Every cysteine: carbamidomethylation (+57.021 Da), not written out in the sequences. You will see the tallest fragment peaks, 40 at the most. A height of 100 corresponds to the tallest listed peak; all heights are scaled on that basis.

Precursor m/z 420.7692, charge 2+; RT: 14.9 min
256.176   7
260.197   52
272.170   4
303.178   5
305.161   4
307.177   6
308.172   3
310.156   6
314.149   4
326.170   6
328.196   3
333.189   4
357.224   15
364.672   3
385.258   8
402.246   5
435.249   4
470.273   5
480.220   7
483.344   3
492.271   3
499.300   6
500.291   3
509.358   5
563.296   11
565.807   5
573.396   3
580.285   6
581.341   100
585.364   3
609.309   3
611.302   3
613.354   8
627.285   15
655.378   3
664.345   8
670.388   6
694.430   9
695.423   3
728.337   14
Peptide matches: {"VRPLDIK": "50%"}
Precursor neutral mass: 839.524 Da
Annotation:
256.176	b2
260.197	y2
326.170	internal-PLD
581.341	b5
585.364	y5
694.430	b6

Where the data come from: Material from Myxococcus xanthus was analysed. Sample conditions: material: cells; treatment: biotin 100 µM and cephalexin 35 µg/ml; time: 4 h; medium: 1% CTT liquid medium; extract: streptavidin enrichment of biotinylated proteins, on-bead tryptic digest. Proteolysis was carried out with trypsin. Spectra from Orbitrap Exploris 480, fragmentation method HCD.